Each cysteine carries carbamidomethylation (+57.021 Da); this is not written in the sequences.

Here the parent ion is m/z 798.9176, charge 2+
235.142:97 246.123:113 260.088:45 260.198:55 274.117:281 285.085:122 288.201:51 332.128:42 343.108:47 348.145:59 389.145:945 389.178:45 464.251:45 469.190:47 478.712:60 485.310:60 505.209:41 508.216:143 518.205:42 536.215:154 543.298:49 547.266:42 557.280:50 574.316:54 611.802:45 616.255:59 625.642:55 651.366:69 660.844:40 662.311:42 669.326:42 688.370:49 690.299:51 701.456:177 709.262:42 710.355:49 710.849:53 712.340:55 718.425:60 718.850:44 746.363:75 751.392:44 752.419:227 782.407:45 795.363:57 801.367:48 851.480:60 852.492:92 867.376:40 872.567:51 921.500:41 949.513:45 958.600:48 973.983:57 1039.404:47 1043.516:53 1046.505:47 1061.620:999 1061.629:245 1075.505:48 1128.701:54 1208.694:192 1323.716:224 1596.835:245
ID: SWDFPLVTEYVIK, 99%
Formula: C78H113N15O21; Theoretical neutral mass: 1595.8235 Da; Explained intensity: 58%; Bonds covered: 8 of 12; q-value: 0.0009; Termini: one end was not made by the enzyme; Order not fixed by the main ion series: S1-W2, P5-L6, Y10-V11, I12-K13
Interpreted peaks:
235.142 97 n/a
246.123 113 a2+
260.088 45 n/a
260.198 55 y2+
274.117 281 b2+
285.085 122 n/a
288.201 51 n/a
332.128 42 n/a
343.108 47 n/a
348.145 59 n/a
389.145 945 b3+
389.178 45 n/a
464.251 45 n/a
469.190 47 n/a
478.712 60 n/a
485.310 60 n/a
505.209 41 n/a
508.216 143 a4+
518.205 42 b4-H2O+
536.215 154 b4+
543.298 49 n/a
547.266 42 n/a
557.280 50 n/a
574.316 54 n/a
611.802 45 n/a
616.255 59 n/a
625.642 55 n/a
651.366 69 y5+
660.844 40 n/a
662.311 42 n/a
669.326 42 n/a
688.370 49 n/a
690.299 51 n/a
701.456 177 n/a
709.262 42 n/a
710.355 49 n/a
710.849 53 n/a
712.340 55 n/a
718.425 60 n/a
718.850 44 n/a
746.363 75 b6+
751.392 44 n/a
752.419 227 y6+
782.407 45 n/a
795.363 57 n/a
801.367 48 n/a
851.480 60 y7+
852.492 92 n/a
867.376 40 n/a
872.567 51 n/a
921.500 41 n/a
949.513 45 n/a
958.600 48 n/a
973.983 57 n/a
1039.404 47 n/a
1043.516 53 n/a
1046.505 47 n/a
1061.620 999 y9+
1061.629 245 n/a
1075.505 48 b9+
1128.701 54 n/a
1208.694 192 y10+
1323.716 224 y11+
1596.835 245 precursor+

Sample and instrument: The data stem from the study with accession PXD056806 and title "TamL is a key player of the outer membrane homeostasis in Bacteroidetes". Species of origin: Flavobacterium johnsoniae. Recorded for this sample: medium: CYE medium. enzyme=trypsin. MS instrument: timsTOF Pro.